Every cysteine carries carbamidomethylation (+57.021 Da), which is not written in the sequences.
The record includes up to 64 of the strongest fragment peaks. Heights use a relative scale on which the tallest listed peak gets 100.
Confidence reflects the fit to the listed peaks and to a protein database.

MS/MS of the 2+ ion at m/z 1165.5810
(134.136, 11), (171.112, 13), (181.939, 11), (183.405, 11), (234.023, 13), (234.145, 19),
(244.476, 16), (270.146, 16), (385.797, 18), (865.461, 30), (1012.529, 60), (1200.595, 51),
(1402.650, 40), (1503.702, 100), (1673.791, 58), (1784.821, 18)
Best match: AVSSLAQGLTSN[Deamidated]GMFGSSSSLLSK
Posterior probability: 0.90
PTMs: deamidation on N12 | Calculated mass: 2329.1471 Da | Bond coverage: 8 of 23 | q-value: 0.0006 | Observed mass: 2329.147 Da | Order taken from the database: A1-V2, S3-Q7, G8-L9, S11-N12, G13-M14, G16-L22, S23-K24
Assignments:
  171.112 b2
  234.145 y2
  865.461 y9
  1012.529 y10
  1200.595 y12
  1402.650 y14
  1503.702 y15
  1673.791 y17
  1784.821 y18-17

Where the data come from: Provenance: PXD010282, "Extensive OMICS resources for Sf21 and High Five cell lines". Organisms in this study: Spodoptera frugiperda and Trichoplusia ni. Recorded for this sample: strain: High Five; material: cells; extract: tryptic peptides, high pH reversed-phase prefractionated; method: MaxQuant Andromeda peak list, HCD FTMS. The proteins were cleaved with trypsin. Note that fragments of known charge are reported as if singly charged.